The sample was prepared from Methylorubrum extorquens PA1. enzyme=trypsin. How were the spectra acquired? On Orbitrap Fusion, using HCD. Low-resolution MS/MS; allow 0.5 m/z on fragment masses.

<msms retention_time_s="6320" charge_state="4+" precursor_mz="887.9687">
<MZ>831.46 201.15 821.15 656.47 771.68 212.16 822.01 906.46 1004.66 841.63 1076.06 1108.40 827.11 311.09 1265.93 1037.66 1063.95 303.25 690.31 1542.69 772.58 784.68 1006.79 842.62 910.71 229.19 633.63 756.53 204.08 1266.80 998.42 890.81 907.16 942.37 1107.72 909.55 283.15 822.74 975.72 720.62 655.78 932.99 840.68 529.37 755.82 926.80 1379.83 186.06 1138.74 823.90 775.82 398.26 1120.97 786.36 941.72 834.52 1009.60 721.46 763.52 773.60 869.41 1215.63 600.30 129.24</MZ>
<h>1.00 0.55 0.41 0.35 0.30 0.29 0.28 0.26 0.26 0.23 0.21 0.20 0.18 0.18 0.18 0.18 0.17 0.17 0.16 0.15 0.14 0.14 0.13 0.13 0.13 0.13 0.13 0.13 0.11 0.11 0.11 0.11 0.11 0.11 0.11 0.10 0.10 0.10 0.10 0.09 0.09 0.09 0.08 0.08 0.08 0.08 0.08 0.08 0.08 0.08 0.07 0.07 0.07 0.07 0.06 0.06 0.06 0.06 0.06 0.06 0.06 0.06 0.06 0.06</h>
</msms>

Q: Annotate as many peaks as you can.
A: 204.08 y2 +GK; 303.25 y3 +V; 529.37 y5 +IL; 909.55 y9; 1265.93 y13; 633.63 y13++; 690.31 y14++ +I; 771.68 y15++ +Y; 821.15 y16++ +V; 906.46 y18++ +GI; 941.72 y19++ +A; 1063.95 y21++ +DE; 1037.66 y30+++; 1107.72 y32+++ +PN; 229.19 b2 +DI; 655.78 b12++; 834.52 b15++ +LDE; 129.24 y1-H2O; 398.26 y4-H2O; 201.15 a2; 1004.66 b19++ or y29+++; 1266.80 y13 M+1

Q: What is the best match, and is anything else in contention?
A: DIPNVSEEALKNLDEAGIVYIGAEVHAGDILVGK (high)

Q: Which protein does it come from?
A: DNA-directed RNA polymerase subunit beta (rpoB, A9W8N8), residues 860 to 893.

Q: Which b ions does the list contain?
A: b2, b12 and b15.

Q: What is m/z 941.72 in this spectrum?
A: It is y19++ at m/z 941.72: the last 19 residues (AGIVYIGAEVHAGDILVGK), charge 2+.

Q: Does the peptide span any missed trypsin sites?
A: 1, C-terminal to K11.